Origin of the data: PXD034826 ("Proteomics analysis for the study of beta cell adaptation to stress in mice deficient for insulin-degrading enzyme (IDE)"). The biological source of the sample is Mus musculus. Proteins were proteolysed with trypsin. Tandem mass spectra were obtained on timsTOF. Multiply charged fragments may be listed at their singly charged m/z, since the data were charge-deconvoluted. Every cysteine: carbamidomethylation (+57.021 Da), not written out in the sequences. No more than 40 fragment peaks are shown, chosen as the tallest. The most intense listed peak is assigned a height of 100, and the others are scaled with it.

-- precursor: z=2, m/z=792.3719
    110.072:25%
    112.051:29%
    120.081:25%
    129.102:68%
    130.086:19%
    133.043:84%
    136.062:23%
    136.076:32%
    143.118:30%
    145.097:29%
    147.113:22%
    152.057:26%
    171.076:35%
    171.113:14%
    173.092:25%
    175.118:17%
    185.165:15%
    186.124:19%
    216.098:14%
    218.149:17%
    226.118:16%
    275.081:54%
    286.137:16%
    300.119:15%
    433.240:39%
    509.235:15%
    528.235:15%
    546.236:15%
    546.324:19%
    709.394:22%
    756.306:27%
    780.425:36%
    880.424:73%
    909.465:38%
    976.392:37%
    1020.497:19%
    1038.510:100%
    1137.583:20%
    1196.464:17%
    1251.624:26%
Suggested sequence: TACNVEEAYINTAK
ID confidence: almost certain
PTMs: only the fixed ones
Monoisotopic mass: 1582.7297 Da
Precursor mass error: -0.3 ppm
Explained intensity: 59%
Backbone bonds with an ion: 11 of 13
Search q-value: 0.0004
Source protein: Ras-related protein Rab-2B (Rab2b, P59279)
Position in protein: 152-165
Taxon: Mus musculus
Measured neutral mass: 1582.729 Da
Residues whose order the peaks leave open: T1-A2, N11-T12
Peak labels: 1038.51 is y9, 133.04 is imm. C(cam), 129.10 is y1-18, 275.08 is int(CN), 433.24 is y4, 909.47 is y8, 780.43 is y7, 136.08 is imm. Y, 145.10 is a2, 1251.62 is y11, 173.09 is b2, 147.11 is y1, 709.39 is y6, 1137.58 is y10, 130.09 is y1-17, 546.32 is y5, 1020.50 is y9-18, 218.15 is y2, 546.24 is b5, 216.10 is int(NT)